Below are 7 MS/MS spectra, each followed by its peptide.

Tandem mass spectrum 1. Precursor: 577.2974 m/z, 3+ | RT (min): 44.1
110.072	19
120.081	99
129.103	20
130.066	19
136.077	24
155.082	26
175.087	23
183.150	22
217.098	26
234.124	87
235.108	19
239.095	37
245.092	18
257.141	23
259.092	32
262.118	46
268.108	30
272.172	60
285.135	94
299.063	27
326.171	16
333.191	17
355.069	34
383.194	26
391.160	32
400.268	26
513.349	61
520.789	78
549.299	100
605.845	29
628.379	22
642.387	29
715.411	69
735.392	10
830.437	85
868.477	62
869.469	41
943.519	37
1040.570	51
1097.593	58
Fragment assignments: {"y2": 272.172, "y3": 400.268, "y4": 513.349, "y5": 628.379, "y6": 715.411, "y7": 830.437, "y8": 943.519, "y9": 1040.570, "y9^2": 520.789, "y10": 1097.593, "y10^2": 549.299, "y11^2": 605.845, "b2": 262.118, "b3": 391.160, "b2-NH3": 245.092, "a2": 234.124, "internal-GP": 155.082, "internal-EE": 259.092, "internal-PLD": 326.171, "internal-GPLD": 383.194, "Imm-F": 120.081}
Potential peptides:
- NFEEIGPLDSDLKPR (confident)
Molecular formula: C76H120N20O26; Intensity explained: 65%; Organism: Homo sapiens; Observed mass: 1728.870 Da

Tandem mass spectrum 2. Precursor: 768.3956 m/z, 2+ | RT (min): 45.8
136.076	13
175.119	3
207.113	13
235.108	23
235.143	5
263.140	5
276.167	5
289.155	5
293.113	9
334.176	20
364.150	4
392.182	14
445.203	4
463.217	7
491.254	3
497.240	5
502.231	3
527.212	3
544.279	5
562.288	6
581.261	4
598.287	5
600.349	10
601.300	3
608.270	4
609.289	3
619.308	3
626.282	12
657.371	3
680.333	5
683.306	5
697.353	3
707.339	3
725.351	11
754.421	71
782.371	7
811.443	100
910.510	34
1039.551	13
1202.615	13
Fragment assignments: {"y1": 175.119, "y2": 276.167, "y6": 600.349, "y7": 657.371, "y8": 754.421, "y9": 811.443, "y10": 910.510, "y11": 1039.551, "y12": 1202.615, "b2": 235.108, "b3": 334.176, "b4": 497.240, "b5": 626.282, "b6": 725.351, "b7": 782.371, "b5-H2O": 608.270, "b6-H2O": 707.339, "a2": 207.113, "a5": 598.287, "a6": 697.353, "internal-YV-CO": 235.143, "internal-YV": 263.140, "internal-YE": 293.113, "internal-VYE": 392.182, "internal-VYEV": 491.254, "Imm-Y": 136.076}
Potential peptides:
- AYVYEVGPGPGGITR (confident)
Molecular formula: C70H106N18O21; Intensity explained: 87%; Organism: Homo sapiens; Observed mass: 1534.777 Da

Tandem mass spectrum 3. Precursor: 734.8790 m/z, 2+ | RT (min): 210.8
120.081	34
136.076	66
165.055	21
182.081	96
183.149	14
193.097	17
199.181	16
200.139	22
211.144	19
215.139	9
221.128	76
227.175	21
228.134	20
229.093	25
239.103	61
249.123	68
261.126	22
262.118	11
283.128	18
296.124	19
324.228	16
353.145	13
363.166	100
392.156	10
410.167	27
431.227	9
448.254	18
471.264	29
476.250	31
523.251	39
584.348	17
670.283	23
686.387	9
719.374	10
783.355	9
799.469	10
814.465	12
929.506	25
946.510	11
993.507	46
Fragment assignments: {"y1": 182.081, "y2": 239.103, "y3": 296.124, "y4": 353.145, "y5": 410.167, "y6": 523.251, "y7": 670.283, "y10": 993.507, "b2": 249.123, "b3": 363.166, "b4": 476.250, "b6": 686.387, "b7": 799.469, "b8": 946.510, "y8-CH4SO": 719.374, "y10-CH4SO": 929.506, "a2": 221.128, "a4": 448.254, "internal-LP-CO": 183.149, "internal-LL-CO": 199.181, "internal-NL-CO": 200.139, "internal-LP": 211.144, "internal-LL": 227.175, "internal-NL": 228.134, "internal-GGGG": 229.093, "internal-LM[+15.9949]": 261.126, "internal-FN": 262.118, "internal-LPL": 324.228, "internal-PLLM[+15.9949]": 471.264, "internal-PLLM[+15.9949]L": 584.348, "Imm-F": 120.081, "Imm-Y": 136.076}
Potential peptides:
- TFNLPLLM[+15.9949]LGGGGY (confident)
Molecular formula: C68H105N15O19S; Intensity explained: 91%; Organism: Homo sapiens; Observed mass: 1467.743 Da

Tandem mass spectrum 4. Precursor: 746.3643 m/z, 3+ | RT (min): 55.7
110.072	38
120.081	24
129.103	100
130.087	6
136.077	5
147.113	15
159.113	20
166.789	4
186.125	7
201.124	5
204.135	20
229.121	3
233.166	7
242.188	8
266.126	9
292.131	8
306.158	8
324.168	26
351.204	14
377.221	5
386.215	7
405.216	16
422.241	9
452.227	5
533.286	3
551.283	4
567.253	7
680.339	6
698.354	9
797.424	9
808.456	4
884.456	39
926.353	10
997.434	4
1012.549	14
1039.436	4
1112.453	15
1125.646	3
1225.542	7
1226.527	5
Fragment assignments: {"y1": 147.113, "y2": 204.135, "y3": 351.204, "y4": 422.241, "y5": 551.283, "y6": 698.354, "y7": 797.424, "y8": 884.456, "y9": 1012.549, "b3": 324.168, "b4": 452.227, "b5": 567.253, "b6": 680.339, "b9": 997.434, "b10": 1112.453, "b11": 1225.542, "y1-H2O": 129.103, "y1-NH3": 130.087, "y2-H2O": 186.125, "y4-NH3": 405.216, "b3-H2O": 306.158, "a2": 159.113, "internal-LS": 201.124, "internal-DL": 229.121, "internal-IK": 242.188, "internal-HQ": 266.126, "Imm-H": 110.072, "Imm-F": 120.081}
Potential peptides:
- SVHQDLSDDDIKSVFEAFGK (confident)
Molecular formula: C98H149N25O35; Intensity explained: 87%; Organism: Homo sapiens; Observed mass: 2236.071 Da

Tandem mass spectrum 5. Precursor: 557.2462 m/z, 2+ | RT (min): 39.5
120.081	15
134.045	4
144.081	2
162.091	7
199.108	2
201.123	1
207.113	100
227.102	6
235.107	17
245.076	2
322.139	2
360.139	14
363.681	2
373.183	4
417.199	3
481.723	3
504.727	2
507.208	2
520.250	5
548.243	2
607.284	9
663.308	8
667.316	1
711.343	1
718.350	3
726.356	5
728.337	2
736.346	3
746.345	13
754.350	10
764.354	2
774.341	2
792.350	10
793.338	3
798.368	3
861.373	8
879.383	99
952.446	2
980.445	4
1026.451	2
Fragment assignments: {"y1": 134.045, "y3": 360.139, "y4": 507.208, "y5": 663.308, "y6": 792.350, "y7": 879.383, "y8": 1026.451, "b2": 235.107, "b3": 322.139, "b5": 607.284, "b6": 754.350, "b8": 980.445, "y2-H2O": 245.076, "y6-H2O": 774.341, "y7-H2O": 861.373, "y8-H2O^2": 504.727, "b6-H2O": 736.346, "b7-H2O^2": 417.199, "b8-H2O^2": 481.723, "a2": 207.113, "a6": 726.356, "a8": 952.446, "precursor-H2O^2": 548.243, "internal-PE-CO": 199.108, "internal-PE": 227.102, "internal-SER": 373.183, "internal-FSER": 520.250, "Imm-F": 120.081}
Potential peptides:
- SFSERFPED (confident)
Molecular formula: C49H68N12O18; Intensity explained: 90%; Organism: Homo sapiens; Observed mass: 1112.478 Da

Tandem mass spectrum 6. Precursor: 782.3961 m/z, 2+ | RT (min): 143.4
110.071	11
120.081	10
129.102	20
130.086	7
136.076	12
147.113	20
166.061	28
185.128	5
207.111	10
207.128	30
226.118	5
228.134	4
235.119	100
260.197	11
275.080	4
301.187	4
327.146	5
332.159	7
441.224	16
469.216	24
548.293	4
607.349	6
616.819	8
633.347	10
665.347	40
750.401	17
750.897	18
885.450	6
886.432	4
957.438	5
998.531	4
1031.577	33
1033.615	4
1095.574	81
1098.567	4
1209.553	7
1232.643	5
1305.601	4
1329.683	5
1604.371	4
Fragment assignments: {"y1": 147.113, "y2": 260.197, "y5": 607.349, "y7": 885.450, "y8": 998.531, "y9": 1095.574, "y9^2": 548.293, "y10": 1232.643, "y10^2": 616.819, "y11": 1329.683, "y11^2": 665.347, "b3": 332.159, "b4": 469.216, "b8": 957.438, "y1-H2O": 129.102, "y1-NH3": 130.086, "y9-CH4SO": 1031.577, "y11-CH4SO^2": 633.347, "a2": 207.111, "a4": 441.224, "precursor-CH4SO^2": 750.401, "internal-PH": 235.119, "Imm-H": 110.071, "Imm-F": 120.081, "Imm-Y": 136.076, "precursor-CH4SO^2 isotope": 750.897}
Potential peptides:
- SFPHPLYDM[+15.9949]SLLK (confident)
Molecular formula: C73H110N16O20S; Intensity explained: 81%; Organism: Homo sapiens; Observed mass: 1562.778 Da

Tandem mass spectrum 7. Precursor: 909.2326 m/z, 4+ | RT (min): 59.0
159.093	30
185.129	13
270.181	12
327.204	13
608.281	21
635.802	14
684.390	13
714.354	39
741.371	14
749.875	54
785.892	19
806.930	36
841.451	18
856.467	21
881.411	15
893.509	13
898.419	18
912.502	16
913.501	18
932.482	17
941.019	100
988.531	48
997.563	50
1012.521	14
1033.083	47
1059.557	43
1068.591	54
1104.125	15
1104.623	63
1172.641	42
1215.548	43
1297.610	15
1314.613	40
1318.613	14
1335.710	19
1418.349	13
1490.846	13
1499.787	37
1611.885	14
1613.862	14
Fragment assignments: {"y8": 841.451, "y9": 988.531, "y10": 1059.557, "y11": 1172.641, "y12": 1335.710, "y13^2": 749.875, "y14": 1611.885, "y16^2": 912.502, "y17^2": 941.019, "y18^2": 997.563, "y19^2": 1033.083, "y20^2": 1068.591, "y21^2": 1104.125, "b8": 898.419, "b11": 1215.548, "b12": 1314.613, "y13-NH3^2": 741.371, "b8-NH3": 881.411, "b12-NH3": 1297.610, "internal-LA": 185.129, "internal-GLV": 270.181, "internal-LAAA": 327.204, "Imm-W": 159.093}
Potential peptides:
- GTWNGPWVSTEVLAAAIGLVIYYLAFSAKSHIQA (probable)
Molecular formula: C172H257N41O46; Intensity explained: 66%; Organism: Homo sapiens; Observed mass: 3632.901 Da

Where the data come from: The sample material stems from Homo sapiens. Spectra were acquired by HCD fragmentation.